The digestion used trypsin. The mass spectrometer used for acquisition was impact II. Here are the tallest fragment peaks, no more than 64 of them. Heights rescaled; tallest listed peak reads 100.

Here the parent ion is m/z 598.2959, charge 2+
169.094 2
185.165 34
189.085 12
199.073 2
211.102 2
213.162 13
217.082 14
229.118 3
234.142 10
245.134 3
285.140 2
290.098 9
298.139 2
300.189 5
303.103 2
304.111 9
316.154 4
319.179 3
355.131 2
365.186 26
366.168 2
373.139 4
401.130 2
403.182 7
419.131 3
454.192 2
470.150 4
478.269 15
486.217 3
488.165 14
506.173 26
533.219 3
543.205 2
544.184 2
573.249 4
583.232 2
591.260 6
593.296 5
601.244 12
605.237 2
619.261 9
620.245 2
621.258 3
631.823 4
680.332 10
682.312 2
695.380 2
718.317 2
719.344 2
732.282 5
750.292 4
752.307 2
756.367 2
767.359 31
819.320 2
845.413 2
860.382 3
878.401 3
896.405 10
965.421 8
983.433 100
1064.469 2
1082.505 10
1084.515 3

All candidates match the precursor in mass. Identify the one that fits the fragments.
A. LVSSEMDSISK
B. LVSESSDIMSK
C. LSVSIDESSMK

(B)
Matched b and y fragment ions: 7 for A, 12 for B and 4 for C.

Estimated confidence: 99%
Peak identities: a(2) = 185.17, SE-28 internal = 189.09, SE-18 internal = 199.07, b(2) = 213.16, SE internal = 217.08, DI internal = 229.12, y(2) = 234.14, IM internal = 245.13, SSD internal = 290.10, b(3) = 300.19, SES internal = 304.11, y(3) = 365.19, VSES internal = 403.18, y(4) = 478.27, y(5) = 593.30, y(6) = 680.33, b(7) = 718.32, y(7) = 767.36, y(8)-18 = 878.40, y(8) = 896.41, y(9)-18 = 965.42, y(9) = 983.43, y(10) = 1082.51